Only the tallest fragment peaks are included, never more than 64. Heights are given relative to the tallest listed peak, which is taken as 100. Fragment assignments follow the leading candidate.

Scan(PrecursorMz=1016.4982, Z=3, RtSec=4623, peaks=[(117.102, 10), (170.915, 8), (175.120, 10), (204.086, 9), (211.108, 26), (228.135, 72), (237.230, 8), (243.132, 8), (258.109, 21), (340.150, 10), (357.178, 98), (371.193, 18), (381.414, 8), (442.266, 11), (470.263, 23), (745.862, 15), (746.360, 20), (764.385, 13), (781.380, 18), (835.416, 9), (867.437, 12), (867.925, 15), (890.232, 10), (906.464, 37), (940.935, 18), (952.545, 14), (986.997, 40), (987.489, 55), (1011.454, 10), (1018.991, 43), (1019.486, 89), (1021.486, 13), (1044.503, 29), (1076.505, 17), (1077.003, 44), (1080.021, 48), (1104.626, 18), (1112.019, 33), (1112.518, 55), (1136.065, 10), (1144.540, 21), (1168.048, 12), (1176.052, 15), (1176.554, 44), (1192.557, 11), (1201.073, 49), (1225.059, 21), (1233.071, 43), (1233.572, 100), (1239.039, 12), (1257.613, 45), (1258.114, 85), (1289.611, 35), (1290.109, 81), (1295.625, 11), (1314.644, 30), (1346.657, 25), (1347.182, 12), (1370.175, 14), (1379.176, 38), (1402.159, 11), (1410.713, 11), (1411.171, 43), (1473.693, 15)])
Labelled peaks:
175.120	y1
764.385	y5
835.416	y6
906.464	y7
1021.486	y8
745.862	y12^2
781.380	y13^2
940.935	y16^2
1018.991	y18^2
1076.505	y19^2
1112.019	y20^2
1176.052	y21^2
1233.071	y22^2
1289.611	y23^2
228.135	b2
357.178	b3
470.263	b4
1314.644	b12
1473.693	y12-NH3
1044.503	y19-CH4SO^2
1080.021	y20-CH4SO^2
1201.073	y22-CH4SO^2
1257.613	y23-CH4SO^2
1402.159	y25-NH3^2
211.108	b2-NH3
340.150	b3-NH3
442.266	a4
258.109	int(DAA)
371.193	int(QEI)
746.360	y12^2 M+1
1019.486	y18^2 M+1
1112.518	y20^2 M+1
1233.572	y22^2 M+1
1258.114	y23-CH4SO^2 M+1
1290.109	y23^2 M+1
Peptide: VQEILNQADGVM(ox)ATAPTRDDAAWFQQR
Posterior probability: 0.99
Mass error: +5.3 ppm
Intensity explained: 69%
Organism: Toxoplasma gondii
Observed mass: 3046.473 Da
Order not shown by the fragments: V1-Q2, G10-V11, A13-T14, P16-D19, W23-Q26

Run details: Sampled organism(s): Toxoplasma gondii ME49. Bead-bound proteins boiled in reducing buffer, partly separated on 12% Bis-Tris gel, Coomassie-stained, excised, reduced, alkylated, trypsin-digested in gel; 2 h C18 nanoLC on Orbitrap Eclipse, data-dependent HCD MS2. Conditions of this sample: strain: ME49; extract: in-gel tryptic digest. Digestion: trypsin. Instrument of acquisition: Orbitrap Eclipse.